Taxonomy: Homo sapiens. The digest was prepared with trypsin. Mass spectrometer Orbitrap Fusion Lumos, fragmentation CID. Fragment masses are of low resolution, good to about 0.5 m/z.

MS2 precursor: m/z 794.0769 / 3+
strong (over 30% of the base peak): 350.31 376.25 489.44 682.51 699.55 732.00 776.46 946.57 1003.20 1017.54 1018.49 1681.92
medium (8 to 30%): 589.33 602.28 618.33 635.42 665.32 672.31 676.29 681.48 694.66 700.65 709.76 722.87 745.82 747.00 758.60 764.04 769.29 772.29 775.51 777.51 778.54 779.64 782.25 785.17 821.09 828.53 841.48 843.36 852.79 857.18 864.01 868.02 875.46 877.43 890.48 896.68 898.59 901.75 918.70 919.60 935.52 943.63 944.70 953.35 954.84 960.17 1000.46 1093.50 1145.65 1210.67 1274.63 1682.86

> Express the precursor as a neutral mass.
Taking the proton mass 1.00728 off the m/z and then multiplying by 3 gives 2379.209 Da.

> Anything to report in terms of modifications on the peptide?
Yes, it bears oxidation on M4 and a TMT 6/10/11-plex tag on K18.

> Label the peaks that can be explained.
y_1 (376.25) | y_2 (489.44) | y_4 (699.55) | y_4 2+ (350.31) | y_5 (828.53) | y_6 (943.63) | y_9 2+ (682.51) | y_10 2+ (732.00) | y_13 2+ (896.68) | y_14 2+ (953.35) | b_5 (589.33) | b_6 (676.29) | b_9 (1017.54) | b_10 (1145.65) | b_11 (1274.63) | b_14 (1681.92) | b_14 2+ (841.48) | b_16 2+ (946.57) | b_17 2+ (1003.20) | y_4-H2O (681.48) | y_4 M+1 (700.65) | b_9 M+1 (1018.49) | b_14 M+1 (1682.86)

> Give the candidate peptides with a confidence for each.
NVDM(+15.99)LSELVQEYDEPILK(+229.16)
Est. probability: 0.99